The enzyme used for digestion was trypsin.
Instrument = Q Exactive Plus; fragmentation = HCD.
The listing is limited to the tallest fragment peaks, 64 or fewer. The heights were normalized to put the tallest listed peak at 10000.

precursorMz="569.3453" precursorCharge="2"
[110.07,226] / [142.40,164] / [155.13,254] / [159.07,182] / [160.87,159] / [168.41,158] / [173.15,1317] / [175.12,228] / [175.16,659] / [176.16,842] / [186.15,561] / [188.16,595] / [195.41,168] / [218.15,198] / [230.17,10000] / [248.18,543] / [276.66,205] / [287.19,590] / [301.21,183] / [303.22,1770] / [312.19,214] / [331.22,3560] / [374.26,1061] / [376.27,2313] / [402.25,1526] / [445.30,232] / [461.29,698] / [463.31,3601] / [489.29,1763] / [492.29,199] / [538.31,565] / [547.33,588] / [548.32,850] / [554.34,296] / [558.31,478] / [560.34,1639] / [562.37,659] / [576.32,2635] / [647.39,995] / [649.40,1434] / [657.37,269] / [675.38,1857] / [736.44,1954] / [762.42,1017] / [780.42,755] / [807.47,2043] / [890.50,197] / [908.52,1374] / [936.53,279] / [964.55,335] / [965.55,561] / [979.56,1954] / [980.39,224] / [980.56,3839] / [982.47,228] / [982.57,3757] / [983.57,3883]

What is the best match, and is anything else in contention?
(tmt)-TASSVSK(tmt)
Conf.: firm, 99%

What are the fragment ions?
tag ion at 230.17; a1+ at 303.22; b1+ at 331.22; a2+ at 374.26; y1+ at 376.27; b2+ at 402.25; y2-H2O+ at 445.30; a3+ at 461.29; y2+ at 463.31; b3+ at 489.29; a4+ at 548.32; b4-H2O+ at 558.31; parent-H2O++ at 560.34; y3+ at 562.37; b4+ at 576.32; a5+ at 647.39; y4+ at 649.40; b5-H2O+ at 657.37; b5+ at 675.38; y5+ at 736.44; b6+ at 762.42; y6+ at 807.47

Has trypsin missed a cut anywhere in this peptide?
No.

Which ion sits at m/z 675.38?
The peak at m/z 675.38 is the ion b5+, which here means the first 5 residues (TASSV), charge 1+.

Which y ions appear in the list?
y1, y2, y3, y4, y5 and y6.

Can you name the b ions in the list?
b1, b2, b3, b4, b5 and b6.